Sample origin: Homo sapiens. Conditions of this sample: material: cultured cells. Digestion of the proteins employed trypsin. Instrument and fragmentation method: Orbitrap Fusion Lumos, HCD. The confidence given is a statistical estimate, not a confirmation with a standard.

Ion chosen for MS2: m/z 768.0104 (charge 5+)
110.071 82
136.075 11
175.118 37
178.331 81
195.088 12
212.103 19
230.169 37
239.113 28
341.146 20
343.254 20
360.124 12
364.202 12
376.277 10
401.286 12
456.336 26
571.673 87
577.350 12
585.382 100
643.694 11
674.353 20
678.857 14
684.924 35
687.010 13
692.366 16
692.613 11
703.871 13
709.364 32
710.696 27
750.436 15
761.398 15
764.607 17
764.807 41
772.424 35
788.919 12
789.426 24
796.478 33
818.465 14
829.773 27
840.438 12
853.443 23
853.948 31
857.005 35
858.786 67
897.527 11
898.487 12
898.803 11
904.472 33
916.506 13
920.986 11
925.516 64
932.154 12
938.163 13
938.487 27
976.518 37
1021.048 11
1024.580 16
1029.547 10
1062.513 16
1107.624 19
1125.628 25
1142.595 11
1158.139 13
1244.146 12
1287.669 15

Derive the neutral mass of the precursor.
Taking the proton mass 1.00728 off the m/z and then multiplying by 5 gives 3835.016 Da.

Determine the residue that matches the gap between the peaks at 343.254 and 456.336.
The spacing comes out at 113.082. That corresponds to leucine or isoleucine (L/I), residue mass 113.084.

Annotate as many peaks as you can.
175.118 [y1 +R], 401.286 [y3 +LL], 684.924 [y10++], 750.436 [y11++ +M], 857.005 [y13++ +GR], 571.673 [y13+++], 643.694 [y15+++ +TD], 1029.547 [y16++ +E], 1107.624 [y18++ +GV], 1158.139 [y19++ +T], 772.424 [y19+++], 1244.146 [y21++ +GD], 829.773 [y21+++], 1287.669 [y22++ +S], 858.786 [y22+++], 904.472 [y23+++ +H], 938.163 [y24+++ +T], 343.254 [b1 +(tmt)-I], 456.336 [b2 +I], 585.382 [b3 +E], 796.478 [b5 +PN], 925.516 [b6 +E], 1024.580 [b7 +V], 1125.628 [b8 +T], 703.871 [b11++ +HSG], 761.398 [b12++ +D], 840.438 [b14++ +TG], 1062.513 [b18++], 1021.048 [y16-NH3++], 897.527 [a6], 764.607 [p-NH3^5], 212.103 [int. PN], 239.113 [int. TH], 341.146 [int. EPN], 110.071 [imm. H], 230.169 [cleaved tag], 764.807 [p-NH3^5 M+1]

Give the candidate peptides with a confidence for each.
{"(tmt)-IIEPNEVTHSGDTGVETDGRMPPK(tmt)VTSELLR": 0.99}